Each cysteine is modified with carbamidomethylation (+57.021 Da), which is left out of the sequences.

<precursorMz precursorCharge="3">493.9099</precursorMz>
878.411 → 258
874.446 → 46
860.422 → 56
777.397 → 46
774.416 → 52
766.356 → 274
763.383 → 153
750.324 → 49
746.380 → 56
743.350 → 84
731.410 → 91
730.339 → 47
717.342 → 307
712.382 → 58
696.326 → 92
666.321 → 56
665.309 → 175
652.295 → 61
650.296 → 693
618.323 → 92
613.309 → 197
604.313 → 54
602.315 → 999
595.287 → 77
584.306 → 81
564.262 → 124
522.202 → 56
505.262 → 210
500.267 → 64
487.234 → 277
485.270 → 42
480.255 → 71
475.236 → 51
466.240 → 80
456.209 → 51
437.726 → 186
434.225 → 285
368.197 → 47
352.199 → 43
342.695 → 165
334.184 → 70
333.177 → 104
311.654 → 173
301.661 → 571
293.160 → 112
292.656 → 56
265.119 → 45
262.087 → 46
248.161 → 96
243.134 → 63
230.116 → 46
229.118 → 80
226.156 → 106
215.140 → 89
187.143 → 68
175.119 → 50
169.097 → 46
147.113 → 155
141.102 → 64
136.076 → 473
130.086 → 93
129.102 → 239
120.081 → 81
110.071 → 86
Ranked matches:
- KPTCYLDPATGEK	99%
Modified residues: only the fixed ones
Chemical formula: C64H102N16O22S
Calculated mass: 1478.7075 Da
Precursor mass error: +0.2 ppm
Matched intensity: 61%
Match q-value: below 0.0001
Residues the ladder does not order: K1-P2, T3-C4, G11-E12
Interpreted peaks: y1-H2O at 129.10, y1-NH3 at 130.09, Y immonium at 136.08, internal PA-CO at 141.10, y1 at 147.11, internal PA at 169.10, b2 at 226.16, internal LD at 229.12, internal TC at 262.09, y6-H2O^2 at 292.66, y6^2 at 301.66, y3 at 333.18, y4 at 434.23, internal PATGE at 456.21, b4 at 487.23, y5 at 505.26, internal PTCY at 522.20, y6-H2O at 584.31, y6 at 602.32, b5 at 650.30, y7 at 717.34, b6 at 763.38, b7 at 878.41

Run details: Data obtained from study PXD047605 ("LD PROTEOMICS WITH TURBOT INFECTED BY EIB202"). Sample from Scophthalmus maximus. Sample conditions: material: liver lipid droplets; time: 48 hours post-injection; treatment: PBS injection (control). The protein sample was treated with trypsin for digestion. The measurements used Q Exactive HF as the mass spectrometer and HCD for fragmentation.